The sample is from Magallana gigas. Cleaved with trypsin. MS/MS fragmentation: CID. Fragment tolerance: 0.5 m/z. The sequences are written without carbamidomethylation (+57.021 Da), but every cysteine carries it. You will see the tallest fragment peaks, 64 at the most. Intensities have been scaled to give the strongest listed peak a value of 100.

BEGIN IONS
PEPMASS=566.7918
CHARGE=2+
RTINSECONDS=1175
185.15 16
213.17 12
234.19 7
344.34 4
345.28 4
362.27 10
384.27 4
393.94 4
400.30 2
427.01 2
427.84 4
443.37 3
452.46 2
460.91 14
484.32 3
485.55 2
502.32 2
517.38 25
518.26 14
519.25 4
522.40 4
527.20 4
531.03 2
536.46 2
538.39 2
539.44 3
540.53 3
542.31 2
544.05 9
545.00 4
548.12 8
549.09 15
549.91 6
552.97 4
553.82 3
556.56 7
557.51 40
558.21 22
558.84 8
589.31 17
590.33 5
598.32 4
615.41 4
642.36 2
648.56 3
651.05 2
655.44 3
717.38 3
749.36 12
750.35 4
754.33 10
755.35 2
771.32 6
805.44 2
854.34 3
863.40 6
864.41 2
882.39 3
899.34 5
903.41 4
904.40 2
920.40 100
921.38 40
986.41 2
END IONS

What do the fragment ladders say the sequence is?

Converting the precursor at m/z 566.7918 (2+) to neutral mass gives 1131.569 Da.

Here is the y series, read from the C-terminus and starting from water plus a proton (19.018):
y2 234.19: +215.17 = perhaps K/Q + S, or N + T (order unknown)
y3 362.27: +128.08 = K/Q
y ion 518.26: +155.99 = perhaps R, or G + V (order unknown)
y ion 589.31: +71.05 = A
y ion 749.36: +160.05 = C(+57.02)
y ion 863.40: +114.04 = N
y ion 920.40: +57.00 = G
Step from the final y ion to the whole peptide (MH+): 212.18 = perhaps D + P, or L/I + V (order unknown)

Reading from the N-terminal end, the b series starts at a proton (1.007):
b2 213.17: +212.16 = perhaps D + P, or L/I + V (order unknown)
b4 384.27: +171.10 = perhaps G + N (order unknown)
b6 615.41: +231.14 = perhaps A + C(+57.02) (order unknown)
b ion 771.32: +155.91 = perhaps R, or G + V (order unknown)
b ion 899.34: +128.02 = K/Q
b ion 986.41: +87.07 = S
From the last b ion to the whole peptide (MH+, less water): 128.16 = K/Q

Partial sequence: (212.16 Da)GNCA(155.91 Da)(K/Q)S(K/Q).

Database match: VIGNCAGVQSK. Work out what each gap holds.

The gap of 212.16 is VI, calculated 212.152.
The gap of 155.91 is GV, calculated 156.090.
The whole peptide comes to 1131.571 Da, against 1131.569 measured.

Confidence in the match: 99%
Marked peaks:
ion	m/z
y(2)	234.19
y(3)	362.27
y(5)	518.26
y(6)	589.31
y(7)	749.36
y(8)	863.40
y(9)	920.40
y(9)^2	460.91
y(10)^2	517.38
b(2)	213.17
b(4)	384.27
b(6)	615.41
b(8)	771.32
b(9)	899.34
b(10)	986.41
y(9)-NH3	903.41
b(5)-NH3	527.20
b(6)-NH3	598.32
b(8)-NH3	754.33
b(9)-NH3	882.39
a(2)	185.15
precursor-H2O^2	557.51
y(5) 13C	519.25
y(6) 13C	590.33
y(7) 13C	750.35
b(8)-NH3 13C	755.35
y(8) 13C	864.41
y(9)-NH3 13C	904.40
y(9) 13C	921.38